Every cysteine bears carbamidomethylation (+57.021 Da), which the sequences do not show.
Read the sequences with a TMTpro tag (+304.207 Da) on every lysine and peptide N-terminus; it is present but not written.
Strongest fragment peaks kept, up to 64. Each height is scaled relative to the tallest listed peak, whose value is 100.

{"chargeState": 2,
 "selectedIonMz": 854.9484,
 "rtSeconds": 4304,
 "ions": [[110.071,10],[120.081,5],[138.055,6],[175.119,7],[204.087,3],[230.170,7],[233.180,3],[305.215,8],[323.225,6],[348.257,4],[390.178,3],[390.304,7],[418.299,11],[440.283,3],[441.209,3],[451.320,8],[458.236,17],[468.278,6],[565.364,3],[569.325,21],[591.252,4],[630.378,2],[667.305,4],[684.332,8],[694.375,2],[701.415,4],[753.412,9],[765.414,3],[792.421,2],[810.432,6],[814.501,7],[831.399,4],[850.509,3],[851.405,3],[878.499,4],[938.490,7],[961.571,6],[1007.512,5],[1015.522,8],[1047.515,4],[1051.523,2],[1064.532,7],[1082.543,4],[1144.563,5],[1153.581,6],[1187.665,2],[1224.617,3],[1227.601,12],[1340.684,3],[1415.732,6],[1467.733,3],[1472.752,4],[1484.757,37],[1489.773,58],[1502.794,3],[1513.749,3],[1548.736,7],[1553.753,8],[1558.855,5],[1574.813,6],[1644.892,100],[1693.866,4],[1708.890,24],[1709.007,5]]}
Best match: LM[+15.9949]EALFPEGPER
Posterior probability: 0.99
Modified residues: oxidation on M2
Elemental formula: C70[13C]7H122N16[15N]2O23S
Calculated monoisotopic mass: 1707.8826 Da
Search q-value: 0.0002
Annotated peaks:
120.081  imm(F)
175.119  y1
305.215  tag ion
390.304  a1
418.299  b1
441.209  y4-NH3
458.236  y4
630.378  b3-CH4SO
667.305  y6-NH3
684.332  y6
694.375  b3
701.415  b4-CH4SO
765.414  b4
814.501  b5-CH4SO
831.399  y7
850.509  a5
878.499  b5
961.571  b6-CH4SO
1015.522  y9
1144.563  y10
1187.665  b8-CH4SO
1227.601  y11-CH4SO
1708.890  parent

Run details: The sample was prepared from Rattus norvegicus. Sample conditions: material: hippocampus; time: young adult (8 weeks old at start); tmt mix: ethanol gavage and water gavage rats; fraction: 22. The peptides result from digestion with trypsin. Acquisition was done on Q Exactive HF.